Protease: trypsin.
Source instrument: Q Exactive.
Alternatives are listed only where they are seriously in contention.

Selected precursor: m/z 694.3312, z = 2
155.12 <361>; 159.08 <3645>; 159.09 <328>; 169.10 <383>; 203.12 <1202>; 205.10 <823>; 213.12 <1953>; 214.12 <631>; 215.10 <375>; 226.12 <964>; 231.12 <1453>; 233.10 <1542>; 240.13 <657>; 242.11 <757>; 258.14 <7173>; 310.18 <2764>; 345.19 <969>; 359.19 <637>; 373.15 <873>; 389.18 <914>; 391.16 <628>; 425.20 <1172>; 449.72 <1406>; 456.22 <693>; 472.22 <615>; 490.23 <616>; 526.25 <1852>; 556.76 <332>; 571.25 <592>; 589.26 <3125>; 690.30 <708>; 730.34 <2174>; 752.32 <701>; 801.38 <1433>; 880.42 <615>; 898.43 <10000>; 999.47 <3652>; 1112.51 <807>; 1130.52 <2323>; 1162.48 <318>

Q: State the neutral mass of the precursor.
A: From (m/z − 1.00728) × 2 we get 1386.648 Da.

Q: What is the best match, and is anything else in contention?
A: SAVMTPAGFTDYK
Conf.: almost certain, 99%

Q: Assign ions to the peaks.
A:
b2	159.08
internal-PA	169.10
internal-VM-CO	203.12
internal-MT-CO	205.10
internal-PAG	226.12
internal-VM	231.12
internal-MT	233.10
b3-H2O	240.13
b3	258.14
y2	310.18
b4	389.18
y3	425.20
y8++	449.72
b5-H2O	472.22
b5	490.23
y4	526.25
y10-H2O++	556.76
internal-PAGFTD	589.26
y6	730.34
y7	801.38
y8-H2O	880.42
y8	898.43
y9	999.47
y10-H2O	1112.51
y10	1130.52